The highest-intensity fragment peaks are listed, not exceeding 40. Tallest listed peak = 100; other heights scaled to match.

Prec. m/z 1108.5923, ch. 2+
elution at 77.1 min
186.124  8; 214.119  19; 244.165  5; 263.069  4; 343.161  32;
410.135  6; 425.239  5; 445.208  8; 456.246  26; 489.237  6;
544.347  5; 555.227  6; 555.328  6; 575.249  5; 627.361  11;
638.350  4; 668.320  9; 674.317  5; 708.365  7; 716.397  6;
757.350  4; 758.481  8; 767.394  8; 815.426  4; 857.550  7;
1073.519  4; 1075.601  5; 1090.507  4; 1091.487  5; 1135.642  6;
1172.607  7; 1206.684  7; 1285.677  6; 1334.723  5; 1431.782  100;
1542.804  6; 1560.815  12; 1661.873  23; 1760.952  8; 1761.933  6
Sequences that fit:
- NVELVTEPGAAYDVTINAVIK - 99%
Modified residues: none | Precursor error: -1.6 ppm | Cleavages seen: 12 of 20 | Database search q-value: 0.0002 | Taxon: Segatella baroniae | Order not shown by the fragments: N1-V2, G9-A10, Y12-D13, T15-I16, N17-K21
Annotated peaks: a2 (186.124), b2 (214.119), b3 (343.161), b4 (456.246), y5 (544.347), internal-PGAAYD (575.249), b6-18 (638.350), y14^2 (716.397), y7 (758.481), b7-18 (767.394), y8 (857.550), y10 (1135.642), y11 (1206.684), y13 (1334.723), y14 (1431.782), y15-18 (1542.804), y15 (1560.815), y16 (1661.873), y17 (1760.952)

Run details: Sample species: Segatella baroniae B14. Experimental condition: strain: B14; material: cells; medium: M2-B. Cleavage enzyme: trypsin. Measured on Q Exactive HF (HCD).